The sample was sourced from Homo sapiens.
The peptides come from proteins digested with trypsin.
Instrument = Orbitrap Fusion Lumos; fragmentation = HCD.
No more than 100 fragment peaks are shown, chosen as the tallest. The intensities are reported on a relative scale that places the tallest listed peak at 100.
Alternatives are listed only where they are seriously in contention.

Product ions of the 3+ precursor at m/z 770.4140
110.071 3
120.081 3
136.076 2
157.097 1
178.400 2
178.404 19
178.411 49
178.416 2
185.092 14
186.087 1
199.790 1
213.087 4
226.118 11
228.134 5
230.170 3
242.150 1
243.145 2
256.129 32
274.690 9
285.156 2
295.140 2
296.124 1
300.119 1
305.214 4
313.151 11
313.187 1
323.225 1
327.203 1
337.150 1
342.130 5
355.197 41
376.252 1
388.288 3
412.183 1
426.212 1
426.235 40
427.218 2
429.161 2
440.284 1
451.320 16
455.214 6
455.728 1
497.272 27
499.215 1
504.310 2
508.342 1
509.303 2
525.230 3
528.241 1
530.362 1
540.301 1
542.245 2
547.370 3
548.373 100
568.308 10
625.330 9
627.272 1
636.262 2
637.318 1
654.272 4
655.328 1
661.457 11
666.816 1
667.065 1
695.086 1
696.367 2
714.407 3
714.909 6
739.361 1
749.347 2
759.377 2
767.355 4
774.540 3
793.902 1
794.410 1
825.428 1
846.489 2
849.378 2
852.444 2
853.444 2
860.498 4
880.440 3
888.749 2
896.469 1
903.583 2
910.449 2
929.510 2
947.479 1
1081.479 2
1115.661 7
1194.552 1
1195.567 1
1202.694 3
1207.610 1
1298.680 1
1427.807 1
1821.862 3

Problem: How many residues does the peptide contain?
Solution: The peptide is 21 residues long.

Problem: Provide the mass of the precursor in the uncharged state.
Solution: Subtract 1.00728 from the m/z and multiply the result by 3: 2308.220 Da.

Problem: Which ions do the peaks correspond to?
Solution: 157.10: a2 | 185.09: b2 | 186.09: GAG internal | 213.09: PD internal | 226.12: PQ internal | 228.13: a3 | 242.15: AAV internal | 256.13: b3 | 274.69: y2++ | 295.14: PQS-H2O internal | 300.12: SPD internal | 305.21: cleaved tag | 313.15: PQS internal | 313.19: AAVA internal | 327.20: a4 | 342.13: PDE internal | 355.20: b4 | 412.18: GEPQ internal | 426.24: b5 | 429.16: SPDE internal | 451.32: y1 | 455.21: PDEL internal | 497.27: b6 | 525.23: PQSPD internal | 530.36: y2-H2O | 548.37: y2 | 568.31: b7 | 625.33: b8 | 654.27: PQSPDE internal | 661.46: y3 | 696.37: b9 | 714.41: y10++ | 774.54: y4 | 903.58: y5 | 1115.66: y7 | 1202.69: y8 | 1427.81: y10

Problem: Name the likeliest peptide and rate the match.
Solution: [Acetyl]-AAAVAAAGAGEPQSPDELLPK[TMTpro] [high]

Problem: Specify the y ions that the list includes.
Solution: y1, y2, y3, y4, y5, y7, y8 and y10.

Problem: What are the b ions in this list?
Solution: b2, b3, b4, b5, b6, b7, b8 and b9.

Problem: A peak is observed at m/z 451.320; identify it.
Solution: Identity of m/z 451.320: y1 - the last residue (K), charge 1+.

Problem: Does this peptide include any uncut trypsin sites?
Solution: Zero.